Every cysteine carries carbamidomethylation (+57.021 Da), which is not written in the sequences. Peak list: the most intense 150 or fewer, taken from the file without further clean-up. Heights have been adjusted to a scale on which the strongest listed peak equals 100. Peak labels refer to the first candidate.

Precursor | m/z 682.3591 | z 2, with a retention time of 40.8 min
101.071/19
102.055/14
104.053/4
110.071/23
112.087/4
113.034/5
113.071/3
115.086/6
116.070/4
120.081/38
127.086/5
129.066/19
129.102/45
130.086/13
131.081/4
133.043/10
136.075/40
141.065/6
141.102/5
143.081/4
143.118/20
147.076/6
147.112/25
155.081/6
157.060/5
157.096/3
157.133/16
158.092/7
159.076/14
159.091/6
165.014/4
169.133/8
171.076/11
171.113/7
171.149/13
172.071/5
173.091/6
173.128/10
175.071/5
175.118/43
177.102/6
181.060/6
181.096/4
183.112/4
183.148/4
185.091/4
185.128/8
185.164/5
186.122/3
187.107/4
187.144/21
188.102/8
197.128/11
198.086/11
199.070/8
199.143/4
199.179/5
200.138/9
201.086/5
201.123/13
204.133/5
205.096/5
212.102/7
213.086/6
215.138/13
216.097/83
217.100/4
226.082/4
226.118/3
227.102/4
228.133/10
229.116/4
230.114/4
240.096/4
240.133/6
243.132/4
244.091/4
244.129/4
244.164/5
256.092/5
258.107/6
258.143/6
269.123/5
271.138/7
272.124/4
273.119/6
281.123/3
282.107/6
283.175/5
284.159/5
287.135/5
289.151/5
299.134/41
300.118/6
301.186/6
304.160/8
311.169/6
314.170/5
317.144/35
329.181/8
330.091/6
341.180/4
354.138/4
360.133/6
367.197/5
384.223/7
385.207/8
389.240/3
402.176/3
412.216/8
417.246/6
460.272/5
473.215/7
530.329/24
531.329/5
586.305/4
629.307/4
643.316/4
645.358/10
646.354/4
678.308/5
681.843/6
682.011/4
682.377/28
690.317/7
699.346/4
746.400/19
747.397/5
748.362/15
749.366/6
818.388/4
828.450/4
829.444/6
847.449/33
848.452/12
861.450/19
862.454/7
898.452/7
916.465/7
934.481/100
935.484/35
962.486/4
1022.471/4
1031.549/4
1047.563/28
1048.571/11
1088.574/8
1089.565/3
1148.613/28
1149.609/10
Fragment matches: 175.118 y1, 304.160 y2, 417.246 y3, 530.329 y4, 645.358 y5, 746.400 y6, 847.449 y7, 934.481 y8, 1047.563 y9, 1148.613 y10, 216.097 b2, 317.144 b3, 158.092 y1-NH3, 287.135 y2-NH3, 829.444 y7-H2O, 916.465 y8-H2O, 198.086 b2-H2O, 199.070 b2-NH3, 299.134 b3-H2O, 300.118 b3-NH3, 412.216 b4-H2O, 188.102 a2, 289.151 a3, 173.128 internal LS-CO, 183.112 internal LS-H2O, 187.144 internal TL-CO, 197.128 internal TL-H2O, 201.123 internal LS, 215.138 internal TL, 229.116 internal DL, 243.132 internal IE, 311.169 internal NTL-H2O, 329.181 internal NTL, 102.055 imm E, 112.087 imm R-NH3, 217.100 b2 iso1, 531.329 y4 iso1, 747.397 y6 iso1, 848.452 y7 iso1, 935.484 y8 iso1, 1048.571 y9 iso1, 1149.609 y10 iso1
Sequence: TNTLSTTDLIER
Match confidence: secure
Theoretical neutral mass: 1362.6991 Da
Share of listed intensity explained: 46%
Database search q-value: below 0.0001
Protein match: ethanolamine-phosphate cytidylyltransferase (PHATRDRAFT_44584, B7FUK6)
Residues: 510-521
Taxon: Phaeodactylum tricornutum

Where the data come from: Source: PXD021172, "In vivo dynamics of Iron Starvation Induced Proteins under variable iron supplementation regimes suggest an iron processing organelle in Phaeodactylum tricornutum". The origin of the sample is Phaeodactylum tricornutum. Digestion of the proteins employed trypsin. Instrument | Q Exactive Plus.